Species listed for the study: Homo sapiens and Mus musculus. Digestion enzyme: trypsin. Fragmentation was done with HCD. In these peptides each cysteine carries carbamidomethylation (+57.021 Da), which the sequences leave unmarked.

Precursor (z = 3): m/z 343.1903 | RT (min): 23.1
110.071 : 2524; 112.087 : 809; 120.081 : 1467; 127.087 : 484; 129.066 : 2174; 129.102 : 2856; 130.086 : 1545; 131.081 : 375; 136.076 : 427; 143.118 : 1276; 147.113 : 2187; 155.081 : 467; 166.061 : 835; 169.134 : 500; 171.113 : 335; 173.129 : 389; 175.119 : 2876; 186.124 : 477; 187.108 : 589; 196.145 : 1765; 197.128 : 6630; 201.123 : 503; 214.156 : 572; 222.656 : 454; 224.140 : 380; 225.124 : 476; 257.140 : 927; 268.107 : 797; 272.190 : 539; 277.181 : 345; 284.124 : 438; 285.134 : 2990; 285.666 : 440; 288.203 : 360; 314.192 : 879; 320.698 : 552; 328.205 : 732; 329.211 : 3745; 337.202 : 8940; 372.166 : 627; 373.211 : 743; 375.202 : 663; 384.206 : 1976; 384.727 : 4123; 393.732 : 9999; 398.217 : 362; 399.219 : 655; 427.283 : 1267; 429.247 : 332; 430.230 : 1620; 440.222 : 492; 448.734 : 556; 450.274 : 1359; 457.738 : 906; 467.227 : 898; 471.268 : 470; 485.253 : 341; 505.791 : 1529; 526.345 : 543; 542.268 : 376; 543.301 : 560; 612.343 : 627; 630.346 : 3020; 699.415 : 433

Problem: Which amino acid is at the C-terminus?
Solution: Residue: lysine (K).

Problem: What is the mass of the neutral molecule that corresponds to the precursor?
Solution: The m/z less the proton mass (1.00728), all multiplied by 3, is 1026.549 Da.

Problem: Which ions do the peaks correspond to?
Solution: 147.113 (y1 +K) | 373.211 (y3 +PE) | 187.108 (y3^2) | 430.230 (y4 +G) | 630.346 (y6 +SL) | 384.206 (y7^2 +H) | 457.738 (y8^2 +F) | 398.217 (b3 +IFH) | 485.253 (b4 +S) | 129.102 (y1-H2O) | 130.086 (y1-NH3) | 612.343 (y6-H2O) | 375.202 (y7-H2O^2) | 448.734 (y8-H2O^2) | 284.124 (internal-GPE) | 372.166 (internal-FHS) | 110.071 (immonium H) | 120.081 (immonium F)

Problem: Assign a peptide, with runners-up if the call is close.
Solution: IFHSLGPEK (prob. 99%)

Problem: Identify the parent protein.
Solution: Synapsin-3 (SYN3, O14994, Homo sapiens), residues 214 to 222 (not unique: other genes encoding it, 1).

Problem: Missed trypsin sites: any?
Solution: No site was missed.

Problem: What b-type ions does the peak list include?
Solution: b3 and b4.